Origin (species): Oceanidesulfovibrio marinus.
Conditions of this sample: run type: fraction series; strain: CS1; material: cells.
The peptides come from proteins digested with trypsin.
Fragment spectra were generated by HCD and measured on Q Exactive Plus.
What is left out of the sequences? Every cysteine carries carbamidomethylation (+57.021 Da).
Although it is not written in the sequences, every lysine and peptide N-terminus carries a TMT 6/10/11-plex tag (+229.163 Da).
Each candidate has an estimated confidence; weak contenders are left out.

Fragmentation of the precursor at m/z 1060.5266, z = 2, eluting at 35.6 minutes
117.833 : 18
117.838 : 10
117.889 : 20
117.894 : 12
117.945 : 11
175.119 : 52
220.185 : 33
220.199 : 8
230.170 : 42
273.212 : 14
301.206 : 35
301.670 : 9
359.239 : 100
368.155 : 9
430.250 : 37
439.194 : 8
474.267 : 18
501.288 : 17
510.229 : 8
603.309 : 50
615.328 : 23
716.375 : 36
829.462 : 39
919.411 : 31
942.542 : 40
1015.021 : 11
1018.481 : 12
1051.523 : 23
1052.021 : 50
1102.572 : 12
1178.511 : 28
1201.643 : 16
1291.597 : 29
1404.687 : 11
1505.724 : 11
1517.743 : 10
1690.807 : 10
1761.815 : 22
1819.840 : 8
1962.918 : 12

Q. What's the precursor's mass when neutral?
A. 2119.039 Da, from (m/z − 1.00728) × 2.

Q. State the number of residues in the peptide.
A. Number of residues: 18.

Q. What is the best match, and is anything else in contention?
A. AEANTIICVGGSDEDALR, very high

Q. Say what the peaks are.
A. 359.239 -> y(3), 175.119 -> y(1), 603.309 -> y(5), 1052.021 -> p-NH3^2, 230.170 -> tag ion, 942.542 -> b(7), 829.462 -> b(6), 430.250 -> b(2), 716.375 -> b(5), 301.206 -> b(1), 919.411 -> y(9), 1291.597 -> y(12), 1178.511 -> y(11), 615.328 -> b(4), 1051.523 -> p-H2O^2, 1761.815 -> b(15), 474.267 -> y(4), 501.288 -> b(3), 1201.643 -> b(9), 273.212 -> a(1), 1018.481 -> y(10), 1102.572 -> b(8), 1404.687 -> y(13), 1505.724 -> y(14), 1517.743 -> b(13), 1690.807 -> y(16), 1819.840 -> y(17)

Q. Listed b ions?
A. b1, b2, b3, b4, b5, b6, b7, b8, b9, b13 and b15.